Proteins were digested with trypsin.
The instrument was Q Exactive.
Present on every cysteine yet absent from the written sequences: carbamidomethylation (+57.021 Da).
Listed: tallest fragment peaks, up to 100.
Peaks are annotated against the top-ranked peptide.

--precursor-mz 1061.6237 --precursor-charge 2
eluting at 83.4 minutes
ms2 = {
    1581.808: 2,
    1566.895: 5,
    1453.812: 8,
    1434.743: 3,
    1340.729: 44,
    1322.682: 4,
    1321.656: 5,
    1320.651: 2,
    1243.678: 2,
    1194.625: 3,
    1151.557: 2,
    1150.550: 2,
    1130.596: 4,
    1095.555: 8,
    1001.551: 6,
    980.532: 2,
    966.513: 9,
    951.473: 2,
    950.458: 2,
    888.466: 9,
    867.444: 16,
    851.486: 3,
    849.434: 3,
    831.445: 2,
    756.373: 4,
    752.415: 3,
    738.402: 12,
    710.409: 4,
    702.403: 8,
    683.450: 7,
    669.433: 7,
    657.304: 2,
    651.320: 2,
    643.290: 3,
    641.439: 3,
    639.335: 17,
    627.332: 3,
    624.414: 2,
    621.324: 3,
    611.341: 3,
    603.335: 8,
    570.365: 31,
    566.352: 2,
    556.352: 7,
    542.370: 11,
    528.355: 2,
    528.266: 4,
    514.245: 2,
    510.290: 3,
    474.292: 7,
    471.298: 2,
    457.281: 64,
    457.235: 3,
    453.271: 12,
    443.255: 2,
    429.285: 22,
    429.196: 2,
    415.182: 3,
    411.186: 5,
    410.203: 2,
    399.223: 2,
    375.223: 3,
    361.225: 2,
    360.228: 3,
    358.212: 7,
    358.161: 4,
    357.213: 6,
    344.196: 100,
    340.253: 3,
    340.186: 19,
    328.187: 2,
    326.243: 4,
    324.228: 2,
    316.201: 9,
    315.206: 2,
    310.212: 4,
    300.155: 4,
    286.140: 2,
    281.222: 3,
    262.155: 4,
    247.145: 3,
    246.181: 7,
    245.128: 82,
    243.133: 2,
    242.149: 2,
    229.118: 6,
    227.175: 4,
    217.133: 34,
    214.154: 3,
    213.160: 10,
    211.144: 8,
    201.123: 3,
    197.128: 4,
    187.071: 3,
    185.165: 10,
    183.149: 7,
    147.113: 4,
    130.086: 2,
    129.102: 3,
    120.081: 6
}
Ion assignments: 344.20 [VPF internal] | 457.28 [b4+] | 1340.73 [y12+] | 570.37 [PFVLL internal] | 429.29 [a4+] | 340.19 [PLE internal] | 639.34 [PLELGE internal] | 453.27 [LPLE internal] | 213.16 [b2+] | 185.17 [a2+] | 888.47 [y8+] | 603.34 [y5+] | 1453.81 [y13+] | 702.40 [y6+] | 669.43 [b6+] | 474.29 [y4+] | 556.35 [b5+] | 246.18 [y2+] | 1001.55 [y9+] | 120.08 [imm(F)] | 357.21 [y3-H2O+] | 1566.90 [y14+] | 326.24 [VLL internal] | 300.16 [ELG internal] | 358.16 [EVE internal] | 147.11 [y1+] | 310.21 [b3+] | 1130.60 [y10+] | 375.22 [y3+] | 360.23 [FVL internal] | 415.18 [GEVE internal] | 641.44 [a6+] | 129.10 [y1-H2O+] | 510.29 [PLELG internal] | 286.14 [GEV internal] | 831.45 [y7+] | 324.23 [LLP internal] | 399.22 [LGEV internal] | 328.19 [VEV internal] | 1243.68 [y11+] | 130.09 [y1-NH3+] | 528.36 [a5+] | 429.20 [ELGE internal]
ID: IVPFVLLPLELGEVEVEVK
Conf.: 99%
PTMs: none | Elemental formula: C102H168N20O28 | Calculated mass: 2121.2337 Da | Mass error: -0.4 ppm | Explained intensity: 58% | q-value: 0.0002 | Measured neutral mass: 2121.233 Da | Stretches of unproven order: I1-V2